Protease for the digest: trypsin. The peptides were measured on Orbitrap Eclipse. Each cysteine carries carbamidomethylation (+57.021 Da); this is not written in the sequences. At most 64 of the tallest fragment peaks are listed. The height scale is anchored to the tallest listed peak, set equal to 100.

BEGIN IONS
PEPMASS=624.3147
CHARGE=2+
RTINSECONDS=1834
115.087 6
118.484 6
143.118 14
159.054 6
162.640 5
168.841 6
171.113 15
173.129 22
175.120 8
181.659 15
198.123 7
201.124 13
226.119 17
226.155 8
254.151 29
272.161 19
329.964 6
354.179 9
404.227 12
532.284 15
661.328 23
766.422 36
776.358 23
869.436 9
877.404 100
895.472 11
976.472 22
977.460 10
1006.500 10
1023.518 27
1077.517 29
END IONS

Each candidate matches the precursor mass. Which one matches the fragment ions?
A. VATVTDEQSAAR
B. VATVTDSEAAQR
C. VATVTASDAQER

Answer: A (VATVTDEQSAAR). Matched b and y ions: 10 for A, 8 for B and 7 for C.

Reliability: 99%
Fragment matches: a2+ 143.118, b2+ 171.113, int TV-CO 173.129, y1+ 175.120, int TV 201.124, b3-H2O+ 254.151, b3+ 272.161, y4+ 404.227, y5+ 532.284, y6+ 661.328, y7+ 776.358, y8+ 877.404, y9+ 976.472, y10+ 1077.517